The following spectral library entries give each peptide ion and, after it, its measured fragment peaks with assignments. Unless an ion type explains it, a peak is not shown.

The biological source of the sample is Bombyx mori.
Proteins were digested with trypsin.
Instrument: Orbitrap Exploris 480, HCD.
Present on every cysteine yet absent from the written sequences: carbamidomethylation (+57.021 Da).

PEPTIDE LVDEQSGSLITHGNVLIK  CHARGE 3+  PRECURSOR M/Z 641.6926
- 185.166/100 "a2"
- 213.161/24 "b2"
- 215.105/4 "internal VD"
- 217.083/8 "internal DE-CO"
- 245.078/17 "internal DE"
- 260.198/14 "y2"
- 328.189/11 "b3"
- 373.139/12 "internal DEQ"
- 373.284/5 "y3"
- 669.895/5 "y13²⁺"
- 725.419/5 "y14-NH3²⁺"
- 780.481/14 "y7"
- 855.962/6 "y16²⁺"
- 881.530/26 "y8"
- 994.616/14 "y9"
- 1107.697/5 "y10"
- 1194.723/5 "y11"
- 1251.753/6 "y12"
- 1338.769/10 "y13"
- 1451.738/5 "b14"
Estimated probability: 99%

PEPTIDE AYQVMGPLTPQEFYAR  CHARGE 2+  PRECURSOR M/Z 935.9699
- 175.120/24 "y1"
- 200.141/14 "internal QV-CO"
- 207.114/36 "a2"
- 228.136/13 "internal QV"
- 235.109/28 "b2"
- 292.131/18 "internal YQ"
- 363.169/82 "b3"
- 462.239/24 "b4"
- 556.292/9 "y4"
- 910.448/61 "y7"
- 1011.498/19 "y8"
- 1221.636/64 "y10"
- 1278.656/100 "y11"
- 1409.701/62 "y12"
- 1508.766/21 "y13"
Estimated probability: 99%